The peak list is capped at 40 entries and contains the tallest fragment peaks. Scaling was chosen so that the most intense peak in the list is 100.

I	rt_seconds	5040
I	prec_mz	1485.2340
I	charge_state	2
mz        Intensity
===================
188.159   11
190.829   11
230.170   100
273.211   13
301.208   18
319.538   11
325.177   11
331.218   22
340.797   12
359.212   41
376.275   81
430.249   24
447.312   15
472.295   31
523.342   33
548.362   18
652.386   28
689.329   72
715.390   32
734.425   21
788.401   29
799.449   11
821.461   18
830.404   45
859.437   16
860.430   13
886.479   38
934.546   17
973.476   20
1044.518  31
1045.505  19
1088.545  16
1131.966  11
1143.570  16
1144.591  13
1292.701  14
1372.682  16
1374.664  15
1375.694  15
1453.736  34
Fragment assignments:
* 230.170 = intact tag
* 376.275 = y(1)
* 830.404 = b(5)
* 359.212 = b(1)
* 886.479 = y(5)
* 523.342 = y(2)
* 715.390 = b(4)
* 472.295 = b(2)
* 652.386 = y(3)
* 331.218 = a(1)
* 1088.545 = y(7)
* 1374.664 = y(10)
* 799.449 = y(4)
Proposed peptides:
#1 (tmt)-EIQDDM(ox)QTLYINTASDSFEFK(tmt)	very strong, 99%
PTMs: a TMT 6/10/11-plex tag on the N-terminus, oxidation on M6 and a TMT 6/10/11-plex tag on K21
Chemical formula: C125[13C]8H203N27[15N]2O45S
Theoretical neutral mass: 2968.4418 Da
Mass error: +3.9 ppm
Explained intensity: 49%
Bond coverage: 11 of 20
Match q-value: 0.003
Protein's organism: Mus musculus
Precursor neutral mass: 2968.453 Da
Likely interfering peptide: (tmt)-AEGSDVANAVLDGADC(cam)IM(ox)LSGETAK(tmt), 2+, precursor 1484.74. Ions: b(2) 430.249, y(2) 447.312, y(3) 548.362, b(5) 689.329, y(5) 734.425, b(6) 788.401, b(7) 859.437, b(8) 973.476, b(9) 1044.518

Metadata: Species listed for the study: Homo sapiens and Mus musculus. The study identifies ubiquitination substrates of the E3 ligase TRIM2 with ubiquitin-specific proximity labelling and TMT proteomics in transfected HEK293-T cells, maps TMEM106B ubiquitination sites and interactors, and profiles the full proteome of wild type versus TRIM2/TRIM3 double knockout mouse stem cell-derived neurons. The enzyme used for digestion was trypsin. Fragmentation was done with HCD.